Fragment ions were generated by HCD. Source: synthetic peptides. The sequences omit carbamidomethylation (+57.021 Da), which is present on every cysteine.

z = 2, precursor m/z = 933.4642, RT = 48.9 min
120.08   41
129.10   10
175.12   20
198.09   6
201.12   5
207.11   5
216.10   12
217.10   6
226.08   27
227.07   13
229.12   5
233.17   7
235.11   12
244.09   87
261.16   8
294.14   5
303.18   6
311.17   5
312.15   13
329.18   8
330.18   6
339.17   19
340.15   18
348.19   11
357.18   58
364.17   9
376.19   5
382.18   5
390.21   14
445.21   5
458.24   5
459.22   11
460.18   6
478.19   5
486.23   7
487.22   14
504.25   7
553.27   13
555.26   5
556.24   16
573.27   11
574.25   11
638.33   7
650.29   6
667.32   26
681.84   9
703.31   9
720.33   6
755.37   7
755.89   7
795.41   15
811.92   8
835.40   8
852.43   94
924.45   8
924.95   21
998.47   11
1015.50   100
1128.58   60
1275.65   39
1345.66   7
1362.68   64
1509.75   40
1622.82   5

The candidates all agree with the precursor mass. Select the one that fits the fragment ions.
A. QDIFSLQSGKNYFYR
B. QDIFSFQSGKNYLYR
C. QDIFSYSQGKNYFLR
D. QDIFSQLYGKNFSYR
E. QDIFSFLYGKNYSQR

The answer is E. Matched b and y ions by option: 12 for A, 13 for B, 12 for C, 12 for D and 20 for E.

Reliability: 99%
Explained peaks:
120.08 immonium F
175.12 y1+
201.12 internal-DI-CO
207.11 internal-FS-CO
216.10 a2+
217.10 internal-FS-H2O
226.08 b2-H2O+
227.07 b2-NH3+
229.12 internal-DI
233.17 internal-IF-CO
235.11 internal-FS
244.09 b2+
261.16 internal-IF
303.18 y2+
329.18 a3+
330.18 internal-IFS-H2O
339.17 b3-H2O+
340.15 b3-NH3+
348.19 internal-IFS
357.18 b3+
364.17 internal-FSF-H2O
376.19 internal-DIF
382.18 internal-FSF
390.21 y3+
486.23 b4-H2O+
487.22 b4-NH3+
504.25 b4+
553.27 y4+
573.27 b5-H2O+
574.25 b5-NH3+
638.33 y10++
650.29 y5-NH3+
667.32 y5+
681.84 y11++
720.33 b6-H2O+
755.37 y12++
795.41 y6+
811.92 y13++
835.40 y7-NH3+
852.43 y7+
924.45 prec-H2O++
924.95 prec-NH3++
998.47 y8-NH3+
1015.50 y8+
1128.58 y9+
1275.65 y10+
1345.66 y11-NH3+
1362.68 y11+
1509.75 y12+
1622.82 y13+